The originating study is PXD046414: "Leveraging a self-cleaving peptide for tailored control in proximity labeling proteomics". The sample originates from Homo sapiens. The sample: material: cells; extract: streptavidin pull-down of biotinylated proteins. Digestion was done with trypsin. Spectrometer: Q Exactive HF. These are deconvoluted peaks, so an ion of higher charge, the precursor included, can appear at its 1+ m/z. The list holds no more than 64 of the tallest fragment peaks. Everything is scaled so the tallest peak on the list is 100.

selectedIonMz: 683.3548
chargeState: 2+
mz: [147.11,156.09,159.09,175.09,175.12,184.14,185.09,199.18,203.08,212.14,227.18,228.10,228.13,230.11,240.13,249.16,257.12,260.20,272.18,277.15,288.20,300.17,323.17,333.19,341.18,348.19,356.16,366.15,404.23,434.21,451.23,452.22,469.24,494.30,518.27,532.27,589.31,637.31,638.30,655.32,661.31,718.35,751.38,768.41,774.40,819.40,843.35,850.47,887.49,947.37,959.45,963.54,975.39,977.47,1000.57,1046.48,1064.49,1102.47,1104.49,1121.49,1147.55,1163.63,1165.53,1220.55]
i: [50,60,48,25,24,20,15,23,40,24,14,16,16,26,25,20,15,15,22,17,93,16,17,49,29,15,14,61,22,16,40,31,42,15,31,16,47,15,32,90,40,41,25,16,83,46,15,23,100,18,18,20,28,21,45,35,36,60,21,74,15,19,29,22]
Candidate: MAYLLIEEDIR, very high, 99%
PTMs: none
Elemental formula: C61H100N14O19S
Share of listed intensity explained: 27%
Bonds covered: 8 of 10
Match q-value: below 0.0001
Protein match: Deoxynucleotidyltransferase terminal-interacting protein 1 (DNTTIP1, Q9H147)
Residues: 265-275
Order not shown by the fragments: M1-A2, E8-D9
Assignments:
175.09: a2
175.12: y1
203.08: b2
288.20: y2
348.19: AYL internal
366.15: b3
532.27: y4
661.31: y5
774.40: y6
887.49: y7
1000.57: y8
1163.63: y9